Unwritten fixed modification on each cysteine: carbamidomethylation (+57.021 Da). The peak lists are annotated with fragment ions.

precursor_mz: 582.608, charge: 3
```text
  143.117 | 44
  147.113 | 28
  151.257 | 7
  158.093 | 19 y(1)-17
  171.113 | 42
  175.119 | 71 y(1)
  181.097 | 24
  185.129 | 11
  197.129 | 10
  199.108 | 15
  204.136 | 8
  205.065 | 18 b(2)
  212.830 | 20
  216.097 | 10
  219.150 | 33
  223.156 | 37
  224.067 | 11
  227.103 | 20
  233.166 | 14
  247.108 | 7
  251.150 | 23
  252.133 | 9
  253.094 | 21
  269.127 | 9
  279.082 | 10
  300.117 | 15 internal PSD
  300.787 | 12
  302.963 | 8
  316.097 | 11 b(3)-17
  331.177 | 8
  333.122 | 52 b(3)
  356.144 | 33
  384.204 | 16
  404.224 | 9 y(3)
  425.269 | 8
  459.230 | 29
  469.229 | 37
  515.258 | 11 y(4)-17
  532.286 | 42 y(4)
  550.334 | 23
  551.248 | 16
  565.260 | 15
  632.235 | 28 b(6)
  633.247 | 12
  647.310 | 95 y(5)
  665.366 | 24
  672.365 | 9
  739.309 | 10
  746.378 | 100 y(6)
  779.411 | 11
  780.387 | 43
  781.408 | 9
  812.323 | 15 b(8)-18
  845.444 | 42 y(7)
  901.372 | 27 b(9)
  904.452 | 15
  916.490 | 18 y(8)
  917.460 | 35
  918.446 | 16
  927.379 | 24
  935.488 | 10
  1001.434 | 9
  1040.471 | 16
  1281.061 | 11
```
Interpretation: M(+15.99)GQPSDPTAVVDQQTR [0.99]
Modified residues: oxidation on M1
Calculated mass: 1744.8050 Da
Cleavages seen: 10 of 15
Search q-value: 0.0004
Precursor neutral mass: 1744.802 Da
Residues whose order the peaks leave open: M1-G2, P4-D6, P7-T8, Q14-T15

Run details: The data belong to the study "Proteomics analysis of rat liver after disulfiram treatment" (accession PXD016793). Sample organism: Rattus norvegicus. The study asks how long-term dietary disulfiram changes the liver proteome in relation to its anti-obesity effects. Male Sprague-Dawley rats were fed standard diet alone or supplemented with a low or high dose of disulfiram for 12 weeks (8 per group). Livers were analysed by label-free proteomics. Experimental condition: strain: Sprague-Dawley; material: liver; treatment: disulfiram; dose: 100 mg/kg body weight; medium: standard diet; time: 12 weeks. Cleavage enzyme: trypsin. The instrument in this experiment was Q Exactive; ions were fragmented by HCD.